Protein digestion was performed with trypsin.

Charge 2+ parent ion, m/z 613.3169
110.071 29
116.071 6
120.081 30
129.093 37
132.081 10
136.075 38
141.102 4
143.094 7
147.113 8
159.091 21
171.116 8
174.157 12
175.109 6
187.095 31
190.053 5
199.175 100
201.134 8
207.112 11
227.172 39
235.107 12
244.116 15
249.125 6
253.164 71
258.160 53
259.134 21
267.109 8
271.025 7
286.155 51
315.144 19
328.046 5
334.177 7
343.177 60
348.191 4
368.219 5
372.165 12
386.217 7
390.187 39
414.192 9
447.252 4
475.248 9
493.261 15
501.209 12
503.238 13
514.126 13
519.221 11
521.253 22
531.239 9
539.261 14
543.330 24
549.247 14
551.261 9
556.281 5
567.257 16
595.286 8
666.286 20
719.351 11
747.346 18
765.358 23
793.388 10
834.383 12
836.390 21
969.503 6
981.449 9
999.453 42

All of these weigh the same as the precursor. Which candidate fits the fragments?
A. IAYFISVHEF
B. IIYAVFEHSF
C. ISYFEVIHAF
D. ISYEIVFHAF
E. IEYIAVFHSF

B fits best.

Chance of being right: 99%
Labelled peaks: y8 at 999.453, b2 at 227.172, immonium Y at 136.075, immonium F at 120.081, immonium H at 110.071, y6 at 765.358, y7 at 836.390, y5 at 666.286, y6-H2O at 747.346, y4-H2O at 501.209, y2-H2O at 235.107, y3-H2O at 372.165, y4 at 519.221, y8-H2O at 981.449, YAV internal at 334.177, IYA internal at 348.191